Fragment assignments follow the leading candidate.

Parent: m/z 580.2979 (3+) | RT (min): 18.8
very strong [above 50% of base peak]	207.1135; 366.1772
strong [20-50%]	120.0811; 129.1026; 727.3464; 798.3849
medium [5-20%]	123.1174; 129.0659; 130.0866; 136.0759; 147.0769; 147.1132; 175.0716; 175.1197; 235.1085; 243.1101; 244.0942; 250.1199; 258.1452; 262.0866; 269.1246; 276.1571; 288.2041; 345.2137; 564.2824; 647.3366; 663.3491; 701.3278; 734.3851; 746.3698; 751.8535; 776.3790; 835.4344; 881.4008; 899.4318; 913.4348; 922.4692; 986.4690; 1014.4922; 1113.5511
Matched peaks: 147.1132 is y_1, 345.2137 is y_3, 913.4348 is y_8, 1014.4922 is y_9, 250.1199 is b_4^2+, 746.3698 is b_13^2+, 129.1026 is y_1-H2O, 130.0866 is y_1-NH3
Suggested sequence: N(-nh3)C(cam)KILLTEPPMNPTK
Probability correct: 0.35
Close rivals: none of these (prob. 0.65)

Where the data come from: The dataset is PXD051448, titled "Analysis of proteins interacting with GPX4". Species sampled: Homo sapiens. enzyme=trypsin. Instrument used: LTQ Orbitrap. Fragmentation used: HCD.